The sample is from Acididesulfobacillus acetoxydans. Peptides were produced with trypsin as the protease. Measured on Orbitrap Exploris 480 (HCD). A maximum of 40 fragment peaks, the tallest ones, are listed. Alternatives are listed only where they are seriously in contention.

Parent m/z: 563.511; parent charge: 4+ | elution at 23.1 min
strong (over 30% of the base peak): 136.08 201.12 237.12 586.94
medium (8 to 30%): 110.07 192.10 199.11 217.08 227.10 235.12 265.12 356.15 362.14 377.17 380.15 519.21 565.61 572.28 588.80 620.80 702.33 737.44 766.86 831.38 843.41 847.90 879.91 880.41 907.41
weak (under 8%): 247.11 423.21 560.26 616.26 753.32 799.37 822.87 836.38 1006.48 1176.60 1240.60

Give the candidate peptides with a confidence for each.
YTDLPEEYPHVAEFHTM(ox)R (almost certain)

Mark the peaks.
110.07 = Imm-H; 136.08 = Imm-Y; 199.11 = internal-PE-CO; 217.08 = internal-TD; 227.10 = internal-PE; 235.12 = internal-PH; 237.12 = a2; 247.11 = b2-H2O; 265.12 = b2; 356.15 = internal-PEE; 362.14 = b3-H2O; 380.15 = b3; 423.21 = y3; 519.21 = internal-PEEY; 560.26 = y4; 572.28 = y9++; 586.94 = y14+++; 588.80 = y10-CH4SO++; 616.26 = internal-PEEYP; 620.80 = y10++; 702.33 = y11++; 753.32 = internal-PEEYPH; 766.86 = y12++; 822.87 = y13-NH3++; 831.38 = y13++; 836.38 = y6; 843.41 = y7-CH4SO; 847.90 = y14-CH4SO++; 879.91 = y14++; 880.41 = y14++ M+1; 907.41 = y7; 1006.48 = y8; 1176.60 = y10-CH4SO; 1240.60 = y10

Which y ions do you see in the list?
y3, y4, y6, y7, y8, y9, y10, y11, y12, y13 and y14.

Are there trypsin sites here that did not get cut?
None present.

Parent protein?
Sulfite reductase (NADPH) (DEACI_0668, A0A8S0W6P1), residues 71 to 88.